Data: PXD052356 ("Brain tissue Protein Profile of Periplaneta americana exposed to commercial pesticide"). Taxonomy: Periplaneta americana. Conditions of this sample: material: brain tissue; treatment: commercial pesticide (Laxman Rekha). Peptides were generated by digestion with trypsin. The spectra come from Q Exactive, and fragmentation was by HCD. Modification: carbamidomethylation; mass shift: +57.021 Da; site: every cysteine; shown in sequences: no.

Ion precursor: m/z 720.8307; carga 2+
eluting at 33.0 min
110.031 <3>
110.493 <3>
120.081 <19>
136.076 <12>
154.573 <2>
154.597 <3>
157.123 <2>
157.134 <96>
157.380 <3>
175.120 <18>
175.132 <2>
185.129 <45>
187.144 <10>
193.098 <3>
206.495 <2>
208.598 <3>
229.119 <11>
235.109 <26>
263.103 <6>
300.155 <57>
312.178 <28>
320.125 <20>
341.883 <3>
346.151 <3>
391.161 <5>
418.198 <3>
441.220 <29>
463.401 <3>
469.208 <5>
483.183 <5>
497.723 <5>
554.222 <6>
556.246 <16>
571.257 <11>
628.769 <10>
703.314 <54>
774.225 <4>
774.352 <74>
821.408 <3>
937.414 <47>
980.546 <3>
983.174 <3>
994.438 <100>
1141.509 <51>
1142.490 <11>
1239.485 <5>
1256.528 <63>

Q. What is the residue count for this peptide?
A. Number of residues: 12.

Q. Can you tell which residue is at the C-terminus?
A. Arginine (R).

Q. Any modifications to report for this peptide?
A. None.

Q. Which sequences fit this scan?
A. {"AIDFGYAFDEHR": 0.99}

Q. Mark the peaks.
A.
m/z 175.120: y1
m/z 312.178: y2
m/z 441.220: y3
m/z 556.246: y4
m/z 703.314: y5
m/z 774.352: y6
m/z 937.414: y7
m/z 469.208: y7 2+
m/z 994.438: y8
m/z 497.723: y8 2+
m/z 1141.509: y9
m/z 571.257: y9 2+
m/z 1256.528: y10
m/z 628.769: y10 2+
m/z 185.129: b2
m/z 300.155: b3
m/z 157.134: a2
m/z 229.119: int(ID)
m/z 235.109: int(YA)
m/z 263.103: int(DF)
m/z 320.125: int(DFG)
m/z 120.081: imm(F)
m/z 136.076: imm(Y)

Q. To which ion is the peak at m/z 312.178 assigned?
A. It is y2 at m/z 312.178: the last 2 residues (HR), charge 1+.

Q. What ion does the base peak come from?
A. m/z: 994.438 | Ion: y8 | Description: the last 8 residues (GYAFDEHR), charge 1+

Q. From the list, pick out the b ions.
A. b2 and b3.